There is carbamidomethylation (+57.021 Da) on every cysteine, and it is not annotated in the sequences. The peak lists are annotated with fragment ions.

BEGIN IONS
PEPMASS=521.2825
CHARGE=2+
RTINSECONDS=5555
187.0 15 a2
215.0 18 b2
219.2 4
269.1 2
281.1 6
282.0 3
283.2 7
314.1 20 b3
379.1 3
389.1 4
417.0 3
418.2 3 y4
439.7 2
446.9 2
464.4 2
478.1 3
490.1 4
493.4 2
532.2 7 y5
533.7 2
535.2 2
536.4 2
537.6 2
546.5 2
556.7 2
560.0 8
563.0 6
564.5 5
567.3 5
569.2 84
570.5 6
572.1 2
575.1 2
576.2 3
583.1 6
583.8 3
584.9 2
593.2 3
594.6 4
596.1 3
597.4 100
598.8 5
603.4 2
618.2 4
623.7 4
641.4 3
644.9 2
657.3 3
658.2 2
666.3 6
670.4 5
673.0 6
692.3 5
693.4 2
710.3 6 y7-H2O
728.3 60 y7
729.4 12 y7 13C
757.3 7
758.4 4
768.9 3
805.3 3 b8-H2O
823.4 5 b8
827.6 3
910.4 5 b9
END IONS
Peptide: DVVPVNQASL [99%]
Elemental formula: C45H76N12O16
Mass error: +0.2 ppm
Protein: Uncharacterized carboxypeptidase C24C9.08 (SPAC24C9.08, O13968)
Protein positions: 199-208
Taxon: Schizosaccharomyces pombe
Measured neutral mass: 1040.550 Da
Order taken from the database: D1-V2, P4-V5, Q7-A8

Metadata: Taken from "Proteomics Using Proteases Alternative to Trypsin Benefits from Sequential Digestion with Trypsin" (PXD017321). This sample is of Schizosaccharomyces pombe OY26 origin. Sample details: strain: oy26; material: whole cell lysate; extract: in-gel digest with AspN. The digest was prepared with Asp-N. Spectra from LTQ Orbitrap Elite, fragmentation method CID. Fragment tolerance: 0.5 m/z.